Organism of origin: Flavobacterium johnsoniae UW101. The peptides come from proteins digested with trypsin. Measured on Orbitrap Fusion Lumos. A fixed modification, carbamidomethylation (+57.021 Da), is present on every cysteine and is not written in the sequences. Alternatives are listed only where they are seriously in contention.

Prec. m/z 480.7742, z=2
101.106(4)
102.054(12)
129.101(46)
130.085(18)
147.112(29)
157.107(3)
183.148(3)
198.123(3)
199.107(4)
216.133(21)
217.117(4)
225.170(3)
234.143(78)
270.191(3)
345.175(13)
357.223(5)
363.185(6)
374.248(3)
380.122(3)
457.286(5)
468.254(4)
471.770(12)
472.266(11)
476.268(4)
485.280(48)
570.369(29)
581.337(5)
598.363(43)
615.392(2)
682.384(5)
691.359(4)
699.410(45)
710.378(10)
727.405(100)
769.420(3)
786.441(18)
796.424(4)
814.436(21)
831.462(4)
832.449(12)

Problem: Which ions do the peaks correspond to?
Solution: 101.106 -> imm(K) | 102.054 -> imm(E) | 129.101 -> y1-H2O | 130.085 -> y1-NH3 | 147.112 -> y1 | 216.133 -> y2-H2O | 217.117 -> y2-NH3 | 234.143 -> y2 | 270.191 -> b2 | 345.175 -> y3-H2O | 357.223 -> b3 | 363.185 -> y3 | 457.286 -> a4 | 468.254 -> b4-NH3 | 471.770 -> prec-H2O++ | 472.266 -> prec-NH3++ | 476.268 -> y4 | 485.280 -> b4 | 570.369 -> a5 | 581.337 -> b5-NH3 | 598.363 -> b5 | 691.359 -> y6 | 699.410 -> a6 | 710.378 -> b6-NH3 | 727.405 -> b6 | 786.441 -> a7 | 796.424 -> b7-H2O | 814.436 -> b7

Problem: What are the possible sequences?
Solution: RISQLESK 0.99

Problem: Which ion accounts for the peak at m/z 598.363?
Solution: The ion observed at m/z 598.363 is b5. It represents the first 5 residues (RISQL), charge 1+.